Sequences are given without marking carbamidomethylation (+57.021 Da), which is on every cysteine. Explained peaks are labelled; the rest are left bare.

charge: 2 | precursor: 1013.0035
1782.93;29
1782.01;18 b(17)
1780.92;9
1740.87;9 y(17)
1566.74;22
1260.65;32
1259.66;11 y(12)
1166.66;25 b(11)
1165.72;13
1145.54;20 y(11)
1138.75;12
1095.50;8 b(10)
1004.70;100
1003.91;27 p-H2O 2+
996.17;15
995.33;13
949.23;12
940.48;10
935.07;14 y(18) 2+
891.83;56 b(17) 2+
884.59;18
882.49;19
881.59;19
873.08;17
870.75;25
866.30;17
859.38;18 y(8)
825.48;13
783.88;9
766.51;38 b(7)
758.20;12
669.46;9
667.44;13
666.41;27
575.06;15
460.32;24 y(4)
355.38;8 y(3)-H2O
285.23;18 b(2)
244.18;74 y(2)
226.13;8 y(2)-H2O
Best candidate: RKPPTAN[+0.9840]NSQAPSTNSEPK (85%) / anything else (15%)
Modified residues: deamidation on N7 | Elemental formula: C83H137N27O32 | Cleavages seen: 8 of 18 | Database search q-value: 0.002 | Protein match: Serine/threonine-protein kinase tousled-like 1 (TLK1, Q9UKI8) | Protein's organism: Homo sapiens

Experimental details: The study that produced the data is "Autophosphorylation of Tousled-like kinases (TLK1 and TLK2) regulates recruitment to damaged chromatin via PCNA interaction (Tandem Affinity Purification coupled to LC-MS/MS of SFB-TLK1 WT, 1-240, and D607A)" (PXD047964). Sample origin: Homo sapiens. Experimental condition: strain: HEK293T; material: cells; treatment: tandem affinity purification with SFB-TLK1 bait; extract: streptavidin and S-protein affinity purified complexes. The protein sample was treated with trypsin for digestion. Which instrument? Orbitrap Fusion Lumos. Fragment m/z values are accurate only to about 0.5.